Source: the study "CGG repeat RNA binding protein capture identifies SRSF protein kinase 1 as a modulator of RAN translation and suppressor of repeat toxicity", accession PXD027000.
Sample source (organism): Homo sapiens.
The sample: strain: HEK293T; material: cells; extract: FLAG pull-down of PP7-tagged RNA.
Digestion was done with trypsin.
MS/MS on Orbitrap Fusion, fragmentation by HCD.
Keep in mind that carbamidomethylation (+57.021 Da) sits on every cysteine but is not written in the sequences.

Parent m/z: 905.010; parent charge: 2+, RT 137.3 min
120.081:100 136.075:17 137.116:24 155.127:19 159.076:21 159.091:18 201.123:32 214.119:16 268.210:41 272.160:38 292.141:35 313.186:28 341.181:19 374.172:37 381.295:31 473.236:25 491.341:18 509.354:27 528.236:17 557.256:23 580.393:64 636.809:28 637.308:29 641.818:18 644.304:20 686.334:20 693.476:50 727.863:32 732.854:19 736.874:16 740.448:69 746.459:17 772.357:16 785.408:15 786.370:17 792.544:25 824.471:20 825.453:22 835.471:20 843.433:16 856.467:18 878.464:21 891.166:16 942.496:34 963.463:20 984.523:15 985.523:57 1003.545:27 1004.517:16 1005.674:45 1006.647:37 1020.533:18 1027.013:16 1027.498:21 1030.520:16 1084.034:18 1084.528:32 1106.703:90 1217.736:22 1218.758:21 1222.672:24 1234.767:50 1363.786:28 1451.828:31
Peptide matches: {"TGLSSEQTVNVLAQILK[Label:13C(6)15N(2)]": "99%"}
PTMs: a heavy SILAC label on K17
Chemical formula: C72[13C]6H137N19[15N]2O27
Backbone bonds with an ion: 11 of 16
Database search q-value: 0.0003
Species: Homo sapiens
Order not shown by the fragments: T1-G2, S4-E6, T8-N10
Assigned peaks: 155.127 is y1 | 268.210 is y2 | 381.295 is y3 | 509.354 is y4 | 580.393 is y5 | 693.476 is y6 | 792.544 is y7 | 1106.703 is y10 | 1234.767 is y11 | 159.076 is b2 | 272.160 is b3 | 137.116 is y1-18 | 491.341 is y4-18 | 1217.736 is y11-17 | 341.181 is b4-18 | 557.256 is b6-18 | 786.370 is b8-18 | 313.186 is int(VNV)